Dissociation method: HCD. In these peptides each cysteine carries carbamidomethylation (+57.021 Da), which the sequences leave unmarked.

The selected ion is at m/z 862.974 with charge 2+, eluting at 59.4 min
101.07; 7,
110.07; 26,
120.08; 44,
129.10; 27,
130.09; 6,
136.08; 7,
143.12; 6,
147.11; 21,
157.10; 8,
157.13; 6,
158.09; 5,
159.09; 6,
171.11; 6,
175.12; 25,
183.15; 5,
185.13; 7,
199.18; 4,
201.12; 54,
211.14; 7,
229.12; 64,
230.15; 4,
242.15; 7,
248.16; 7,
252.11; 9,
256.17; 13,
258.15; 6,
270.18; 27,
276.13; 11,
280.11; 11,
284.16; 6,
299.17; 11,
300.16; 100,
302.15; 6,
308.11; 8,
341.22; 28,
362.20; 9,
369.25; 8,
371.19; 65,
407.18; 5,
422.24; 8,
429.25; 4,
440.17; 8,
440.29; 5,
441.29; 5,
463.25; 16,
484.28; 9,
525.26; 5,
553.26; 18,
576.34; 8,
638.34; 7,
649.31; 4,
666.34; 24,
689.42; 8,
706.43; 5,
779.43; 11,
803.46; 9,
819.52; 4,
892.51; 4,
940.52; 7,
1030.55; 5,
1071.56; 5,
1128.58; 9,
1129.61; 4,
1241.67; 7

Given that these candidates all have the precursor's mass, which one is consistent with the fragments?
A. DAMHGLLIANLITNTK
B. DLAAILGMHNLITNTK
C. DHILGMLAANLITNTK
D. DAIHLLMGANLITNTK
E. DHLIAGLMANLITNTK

Option: B; peptide: DLAAILGMHNLITNTK.

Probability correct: 99%
Peak annotations: 147.11 (y1), 248.16 (y2), 362.20 (y3), 463.25 (y4), 576.34 (y5), 689.42 (y6), 803.46 (y7), 940.52 (y8), 1071.56 (y9), 1128.58 (y10), 1241.67 (y11), 229.12 (b2), 300.16 (b3), 371.19 (b4), 484.28 (b5), 129.10 (y1-H2O), 130.09 (y1-NH3), 230.15 (y2-H2O), 201.12 (a2), 143.12 (internal LG-CO), 157.13 (internal LA-CO), 171.11 (internal LG), 185.13 (internal LA), 252.11 (internal HN), 256.17 (internal LAA), 341.22 (internal NLI), 369.25 (internal LAAI), 440.17 (internal GMHN), 110.07 (immonium H)